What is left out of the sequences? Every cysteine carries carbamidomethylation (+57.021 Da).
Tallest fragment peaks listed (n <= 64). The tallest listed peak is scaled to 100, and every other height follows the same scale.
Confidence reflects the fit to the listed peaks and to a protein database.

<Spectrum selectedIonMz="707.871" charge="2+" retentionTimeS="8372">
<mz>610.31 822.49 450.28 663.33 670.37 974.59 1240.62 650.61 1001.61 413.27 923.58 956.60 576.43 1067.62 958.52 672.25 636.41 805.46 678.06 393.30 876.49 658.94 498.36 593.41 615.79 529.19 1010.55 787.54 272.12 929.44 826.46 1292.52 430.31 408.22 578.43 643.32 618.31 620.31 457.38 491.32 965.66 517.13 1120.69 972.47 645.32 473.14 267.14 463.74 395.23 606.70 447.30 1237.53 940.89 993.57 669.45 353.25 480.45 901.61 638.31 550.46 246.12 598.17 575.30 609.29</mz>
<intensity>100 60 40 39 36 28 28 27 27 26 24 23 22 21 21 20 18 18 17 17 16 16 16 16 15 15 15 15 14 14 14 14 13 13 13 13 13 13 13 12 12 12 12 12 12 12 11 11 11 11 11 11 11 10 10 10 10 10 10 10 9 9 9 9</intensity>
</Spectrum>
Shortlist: {"ALYGSTLVCGFAR": "90%"}
Formula: C63H99N17O18S | Calculated monoisotopic mass: 1413.7075 Da | Intensity explained: 38% | Bonds covered: 9 of 12 | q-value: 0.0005 | Stretches of unproven order: A1-Y3, L7-V8
Peak assignments: 610.31: y_5, 822.49: y_7, 450.28: y_4, 663.33: y_12-H2O++, 1240.62: b_12, 923.58: y_8, 1067.62: y_10, 805.46: b_8, 393.30: y_3, 593.41: b_6, 1010.55: y_9, 787.54: b_8-H2O, 965.66: b_9, 993.57: y_9-NH3, 246.12: y_2, 575.30: b_6-H2O

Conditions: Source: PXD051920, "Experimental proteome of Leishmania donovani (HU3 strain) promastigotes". Derived from Leishmania donovani. Recorded for this sample: strain: HU3; material: promastigote cells; time: mid-logarithmic growth phase; medium: RPMI with 10% fetal bovine serum and hemin. Proteins were cut into peptides with trypsin. Instrument of acquisition: LTQ Orbitrap Velos. Expect fragment mass errors of up to 0.5 m/z.